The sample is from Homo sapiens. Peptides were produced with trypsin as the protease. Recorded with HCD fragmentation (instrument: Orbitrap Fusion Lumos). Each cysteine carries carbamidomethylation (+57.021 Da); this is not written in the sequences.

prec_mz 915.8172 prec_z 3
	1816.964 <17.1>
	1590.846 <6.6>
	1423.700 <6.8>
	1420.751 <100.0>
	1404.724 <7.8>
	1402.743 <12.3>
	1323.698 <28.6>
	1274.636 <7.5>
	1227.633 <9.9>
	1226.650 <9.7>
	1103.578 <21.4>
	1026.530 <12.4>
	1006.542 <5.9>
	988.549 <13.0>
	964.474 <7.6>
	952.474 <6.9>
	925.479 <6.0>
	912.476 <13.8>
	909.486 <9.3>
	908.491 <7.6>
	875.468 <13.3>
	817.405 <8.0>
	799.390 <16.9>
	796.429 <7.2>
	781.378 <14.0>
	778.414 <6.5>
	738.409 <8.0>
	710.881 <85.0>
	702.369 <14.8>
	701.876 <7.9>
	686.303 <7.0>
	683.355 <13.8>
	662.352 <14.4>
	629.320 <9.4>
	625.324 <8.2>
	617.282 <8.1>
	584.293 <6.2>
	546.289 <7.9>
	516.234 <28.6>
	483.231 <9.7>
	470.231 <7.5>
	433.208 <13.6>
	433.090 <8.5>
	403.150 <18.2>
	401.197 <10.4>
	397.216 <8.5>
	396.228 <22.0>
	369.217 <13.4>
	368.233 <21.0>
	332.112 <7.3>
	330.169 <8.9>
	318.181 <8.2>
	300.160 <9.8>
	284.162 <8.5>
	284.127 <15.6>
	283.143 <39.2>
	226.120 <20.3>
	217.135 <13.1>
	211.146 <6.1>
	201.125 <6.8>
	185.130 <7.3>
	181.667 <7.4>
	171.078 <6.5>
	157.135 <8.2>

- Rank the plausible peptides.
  {"IADTN[+0.9840]ITSIPQGLPPSLTELHLDGNK": 0.98}

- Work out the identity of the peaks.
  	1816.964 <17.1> n/a
	1590.846 <6.6> y15
	1423.700 <6.8> n/a
	1420.751 <100.0> y13
	1404.724 <7.8> n/a
	1402.743 <12.3> y13-H2O
	1323.698 <28.6> y12
	1274.636 <7.5> n/a
	1227.633 <9.9> n/a
	1226.650 <9.7> y11
	1103.578 <21.4> n/a
	1026.530 <12.4> y9
	1006.542 <5.9> n/a
	988.549 <13.0> n/a
	964.474 <7.6> n/a
	952.474 <6.9> n/a
	925.479 <6.0> y8
	912.476 <13.8> b9-H2O
	909.486 <9.3> n/a
	908.491 <7.6> y17++
	875.468 <13.3> n/a
	817.405 <8.0> b8
	799.390 <16.9> b8-H2O
	796.429 <7.2> y7
	781.378 <14.0> n/a
	778.414 <6.5> y7-H2O
	738.409 <8.0> n/a
	710.881 <85.0> y13++
	702.369 <14.8> y13-NH3++
	701.876 <7.9> y13-H2O++
	686.303 <7.0> n/a
	683.355 <13.8> y6
	662.352 <14.4> y12++
	629.320 <9.4> b6
	625.324 <8.2> internal-PPSLTE
	617.282 <8.1> n/a
	584.293 <6.2> n/a
	546.289 <7.9> y5
	516.234 <28.6> b5
	483.231 <9.7> n/a
	470.231 <7.5> n/a
	433.208 <13.6> y4
	433.090 <8.5> n/a
	403.150 <18.2> internal-ADTN[+0.9840]
	401.197 <10.4> n/a
	397.216 <8.5> n/a
	396.228 <22.0> internal-IPQG
	369.217 <13.4> n/a
	368.233 <21.0> n/a
	332.112 <7.3> internal-DTN[+0.9840]
	330.169 <8.9> internal-TN[+0.9840]I
	318.181 <8.2> y3
	300.160 <9.8> b3
	284.162 <8.5> n/a
	284.127 <15.6> n/a
	283.143 <39.2> internal-PQG
	226.120 <20.3> internal-PQ
	217.135 <13.1> n/a
	211.146 <6.1> internal-IP
	201.125 <6.8> internal-SI
	185.130 <7.3> b2
	181.667 <7.4> n/a
	171.078 <6.5> n/a
	157.135 <8.2> a2